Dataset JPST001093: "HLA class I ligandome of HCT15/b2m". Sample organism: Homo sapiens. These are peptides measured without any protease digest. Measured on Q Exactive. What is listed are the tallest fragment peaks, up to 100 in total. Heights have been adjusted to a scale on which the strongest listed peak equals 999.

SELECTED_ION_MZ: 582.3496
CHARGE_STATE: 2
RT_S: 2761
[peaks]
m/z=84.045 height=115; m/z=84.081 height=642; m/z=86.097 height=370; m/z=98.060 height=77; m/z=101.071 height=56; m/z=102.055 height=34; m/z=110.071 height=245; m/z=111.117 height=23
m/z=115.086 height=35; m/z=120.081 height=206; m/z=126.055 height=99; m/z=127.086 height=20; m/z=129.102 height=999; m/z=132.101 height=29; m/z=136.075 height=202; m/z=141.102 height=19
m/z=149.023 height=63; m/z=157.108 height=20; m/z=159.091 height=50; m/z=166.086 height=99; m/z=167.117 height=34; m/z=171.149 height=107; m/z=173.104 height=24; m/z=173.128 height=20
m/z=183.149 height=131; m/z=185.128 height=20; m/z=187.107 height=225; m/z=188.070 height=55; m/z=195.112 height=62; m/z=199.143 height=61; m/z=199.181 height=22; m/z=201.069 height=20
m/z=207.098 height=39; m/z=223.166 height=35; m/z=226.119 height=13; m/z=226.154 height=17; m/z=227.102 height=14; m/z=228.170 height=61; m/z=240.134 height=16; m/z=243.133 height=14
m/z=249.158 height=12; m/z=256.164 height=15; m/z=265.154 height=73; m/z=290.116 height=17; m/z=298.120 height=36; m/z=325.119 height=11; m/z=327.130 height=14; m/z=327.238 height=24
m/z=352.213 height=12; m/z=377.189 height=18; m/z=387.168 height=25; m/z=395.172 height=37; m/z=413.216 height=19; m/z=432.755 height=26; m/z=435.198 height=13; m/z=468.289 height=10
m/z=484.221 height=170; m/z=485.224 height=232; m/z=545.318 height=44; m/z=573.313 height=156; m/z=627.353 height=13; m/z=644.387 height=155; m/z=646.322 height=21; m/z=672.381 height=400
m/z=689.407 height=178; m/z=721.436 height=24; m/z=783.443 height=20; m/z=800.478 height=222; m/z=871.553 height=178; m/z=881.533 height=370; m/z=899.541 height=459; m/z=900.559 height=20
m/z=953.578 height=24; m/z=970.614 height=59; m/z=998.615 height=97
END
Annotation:
mz,ion
166.09,y1
265.15,y2
377.19,b3
573.31,b5
672.38,b6
800.48,b7
899.54,b8
998.62,b9
783.44,b7-NH3
881.53,b8-H2O
545.32,a5
644.39,a6
871.55,a8
970.61,a9
327.24,internal VVK
84.08,imm(K-NH3)
120.08,imm(F)
136.08,imm(Y)
Putative peptide: RYGPVVKVVF (0.99)
Mods: none | Precursor error: -1.4 ppm | Intensity explained: 45% | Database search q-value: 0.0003 | Protein match: Msx2-interacting protein (SPEN, Q96T58) | Neutral mass: 1162.685 Da | Residues whose order the peaks leave open: R1-G3, P4-V5